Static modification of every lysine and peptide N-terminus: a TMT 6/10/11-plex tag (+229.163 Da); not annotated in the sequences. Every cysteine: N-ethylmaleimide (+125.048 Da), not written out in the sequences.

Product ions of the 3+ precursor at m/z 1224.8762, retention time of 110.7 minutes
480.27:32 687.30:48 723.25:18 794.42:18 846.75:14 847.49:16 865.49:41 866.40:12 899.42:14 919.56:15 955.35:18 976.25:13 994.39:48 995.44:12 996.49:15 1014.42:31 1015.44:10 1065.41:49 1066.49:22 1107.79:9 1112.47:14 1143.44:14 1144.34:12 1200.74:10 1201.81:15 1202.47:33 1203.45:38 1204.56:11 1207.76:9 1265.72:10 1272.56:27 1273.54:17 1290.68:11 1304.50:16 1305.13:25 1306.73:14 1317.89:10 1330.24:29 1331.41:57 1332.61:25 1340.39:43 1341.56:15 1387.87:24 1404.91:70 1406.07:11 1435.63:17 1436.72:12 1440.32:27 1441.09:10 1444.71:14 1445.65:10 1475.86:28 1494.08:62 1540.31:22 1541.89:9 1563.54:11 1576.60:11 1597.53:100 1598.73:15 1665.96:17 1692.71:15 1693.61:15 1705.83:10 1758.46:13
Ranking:
#1 LSGAEPDDEEYQEFEEMLEHAEAAQDFASR (0.99)
Modifications: only the fixed ones
Molecular formula: C154[13C]4H231N38[15N]O60S
Theoretical neutral mass: 3671.6049 Da
Mass error: +0.5 ppm
Bond coverage: 18 of 29
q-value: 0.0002
Observed mass: 3671.607 Da
Order taken from the database: S2-E5, P6-D7, F14-M17, Q25-D26, F27-R30
Peaks accounted for:
480.27 32 y4
687.30 48 b5
723.25 18 y6
794.42 18 y7
846.75 14 ?
847.49 16 ?
865.49 41 y8
866.40 12 y8 isotope
899.42 14 b7
919.56 15 ?
955.35 18 ?
976.25 13 ?
994.39 48 y9
995.44 12 y9 isotope
996.49 15 b8-H2O or y25+++
1014.42 31 b8
1015.44 10 b8 isotope
1065.41 49 y10
1066.49 22 y10 isotope
1107.79 9 ?
1112.47 14 ?
1143.44 14 b9
1144.34 12 b9 isotope
1200.74 10 ?
1201.81 15 ?
1202.47 33 y11
1203.45 38 ?
1204.56 11 ?
1207.76 9 ?
1265.72 10 y21++
1272.56 27 b10
1273.54 17 b10 isotope
1290.68 11 ?
1304.50 16 b20++
1305.13 25 ?
1306.73 14 ?
1317.89 10 ?
1330.24 29 y22++
1331.41 57 y12
1332.61 25 y12 isotope
1340.39 43 b21++
1341.56 15 ?
1387.87 24 y23++
1404.91 70 b22++
1406.07 11 ?
1435.63 17 b11
1436.72 12 b11 isotope
1440.32 27 b23++
1441.09 10 ?
1444.71 14 y13
1445.65 10 y13 isotope
1475.86 28 b24++
1494.08 62 y25++
1540.31 22 ?
1541.89 9 ?
1563.54 11 b12
1576.60 11 ?
1597.53 100 b26++
1598.73 15 ?
1665.96 17 y29++
1692.71 15 b13
1693.61 15 b13 isotope
1705.83 10 ?
1758.46 13 ?

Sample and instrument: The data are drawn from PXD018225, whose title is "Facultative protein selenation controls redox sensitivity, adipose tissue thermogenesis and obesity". organism=Mus musculus. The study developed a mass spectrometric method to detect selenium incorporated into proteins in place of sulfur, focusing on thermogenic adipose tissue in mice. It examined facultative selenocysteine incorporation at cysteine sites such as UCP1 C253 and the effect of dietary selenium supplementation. enzyme=trypsin. Spectra from LTQ Orbitrap Velos, fragmentation method CID. MS2 resolution: low (0.5 m/z tolerance).